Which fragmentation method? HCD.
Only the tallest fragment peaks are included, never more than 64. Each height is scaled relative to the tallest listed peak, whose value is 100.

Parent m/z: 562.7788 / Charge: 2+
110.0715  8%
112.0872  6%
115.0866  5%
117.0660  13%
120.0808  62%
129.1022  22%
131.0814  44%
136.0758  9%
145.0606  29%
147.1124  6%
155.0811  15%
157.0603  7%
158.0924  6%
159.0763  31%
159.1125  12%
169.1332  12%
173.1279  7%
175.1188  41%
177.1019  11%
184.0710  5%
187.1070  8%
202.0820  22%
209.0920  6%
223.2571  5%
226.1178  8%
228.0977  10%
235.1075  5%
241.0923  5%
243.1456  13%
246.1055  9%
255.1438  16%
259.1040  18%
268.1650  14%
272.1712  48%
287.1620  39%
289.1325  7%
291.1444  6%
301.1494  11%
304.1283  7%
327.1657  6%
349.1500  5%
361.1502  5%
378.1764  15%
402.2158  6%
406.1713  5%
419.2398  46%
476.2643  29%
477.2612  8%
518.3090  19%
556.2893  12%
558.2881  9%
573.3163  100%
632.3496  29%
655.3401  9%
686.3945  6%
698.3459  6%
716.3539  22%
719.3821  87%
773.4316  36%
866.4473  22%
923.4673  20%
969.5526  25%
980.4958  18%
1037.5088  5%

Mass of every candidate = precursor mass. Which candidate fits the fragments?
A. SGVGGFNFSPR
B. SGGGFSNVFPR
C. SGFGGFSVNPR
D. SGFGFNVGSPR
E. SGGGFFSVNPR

The peptide is SGGGFSNVFPR (B).

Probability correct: 0.99
Annotated peaks: y1 175.1188, y2 272.1712, y3 419.2398, y4 518.3090, y5 632.3496, y6 719.3821, y7 866.4473, y8 923.4673, y9 980.4958, y10 1037.5088, b2 145.0606, b3 202.0820, b4 259.1040, b5 406.1713, y1-NH3 158.0924, y2-NH3 255.1438, y3-NH3 402.2158, b3-H2O 184.0710, b4-H2O 241.0923, a2 117.0660, a5 378.1764, int(FS) 235.1075, int(SNV) 301.1494, int(FSN) 349.1500, immonium R-NH3 112.0872, immonium F 120.0808